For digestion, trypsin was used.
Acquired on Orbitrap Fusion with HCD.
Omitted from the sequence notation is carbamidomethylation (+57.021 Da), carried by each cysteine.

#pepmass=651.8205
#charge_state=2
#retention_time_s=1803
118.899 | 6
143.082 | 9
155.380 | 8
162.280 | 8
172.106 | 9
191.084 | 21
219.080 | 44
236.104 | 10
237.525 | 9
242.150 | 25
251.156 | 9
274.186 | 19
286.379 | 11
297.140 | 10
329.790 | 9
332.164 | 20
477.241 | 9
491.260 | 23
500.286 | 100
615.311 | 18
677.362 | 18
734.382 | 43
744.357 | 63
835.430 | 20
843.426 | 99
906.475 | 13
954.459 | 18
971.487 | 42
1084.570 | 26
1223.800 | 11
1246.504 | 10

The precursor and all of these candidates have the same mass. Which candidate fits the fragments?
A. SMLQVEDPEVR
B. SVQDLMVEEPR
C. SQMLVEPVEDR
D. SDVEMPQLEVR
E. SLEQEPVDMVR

SMLQVEDPEVR, option A.

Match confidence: 0.99
Peak identities: 191.084 is a(2), 219.080 is b(2), 242.150 is internal-LQ, 274.186 is y(2), 332.164 is b(3), 477.241 is y(8)-H2O^2+, 500.286 is y(4), 615.311 is y(5), 744.357 is y(6), 843.426 is y(7), 954.459 is y(8)-NH3, 971.487 is y(8), 1084.570 is y(9)